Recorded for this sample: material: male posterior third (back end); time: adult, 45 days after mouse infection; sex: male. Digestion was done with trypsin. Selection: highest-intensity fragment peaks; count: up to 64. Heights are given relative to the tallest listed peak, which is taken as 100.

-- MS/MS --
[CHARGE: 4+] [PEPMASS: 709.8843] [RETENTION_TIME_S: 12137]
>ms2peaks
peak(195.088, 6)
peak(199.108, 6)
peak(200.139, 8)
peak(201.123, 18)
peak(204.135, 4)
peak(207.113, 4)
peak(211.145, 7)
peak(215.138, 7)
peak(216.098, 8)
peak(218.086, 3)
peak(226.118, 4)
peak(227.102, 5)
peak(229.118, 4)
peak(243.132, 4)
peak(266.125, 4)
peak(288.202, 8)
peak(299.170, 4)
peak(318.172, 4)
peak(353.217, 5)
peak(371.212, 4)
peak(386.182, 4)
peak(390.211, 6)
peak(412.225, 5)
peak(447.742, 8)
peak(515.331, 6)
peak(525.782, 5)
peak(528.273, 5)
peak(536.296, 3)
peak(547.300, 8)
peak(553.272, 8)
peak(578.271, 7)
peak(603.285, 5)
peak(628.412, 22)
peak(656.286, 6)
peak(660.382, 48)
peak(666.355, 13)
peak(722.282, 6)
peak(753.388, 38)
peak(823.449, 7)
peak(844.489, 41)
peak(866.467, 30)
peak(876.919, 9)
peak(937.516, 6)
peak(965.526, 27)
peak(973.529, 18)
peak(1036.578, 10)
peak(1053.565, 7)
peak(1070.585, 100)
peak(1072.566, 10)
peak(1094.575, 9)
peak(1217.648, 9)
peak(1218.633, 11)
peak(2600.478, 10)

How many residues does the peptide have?
Number of residues: 26.

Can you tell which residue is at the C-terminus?
Arginine (R)

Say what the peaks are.
b2 195.088
int. PE-28 199.108
int. PI 211.145
int. EL-28 215.138
int. PE 227.102
int. EL 243.132
b3 266.125
y2 288.202
int. AQV 299.170
int. AAPI 353.217
int. WAQ 386.182
b8^2 412.225
b9^2 447.742
y4 515.331
b6 547.300
y5 628.412
b7 660.382
b8 823.449
y7 844.489
b10 965.526
y8 973.529
y9-17 1053.565
y9 1070.585
y10 1217.648

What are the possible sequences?
GHAAPILYAAWAQVGLFPESELLNLR
Chance of being right: 99%

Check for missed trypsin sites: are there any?
No site was missed.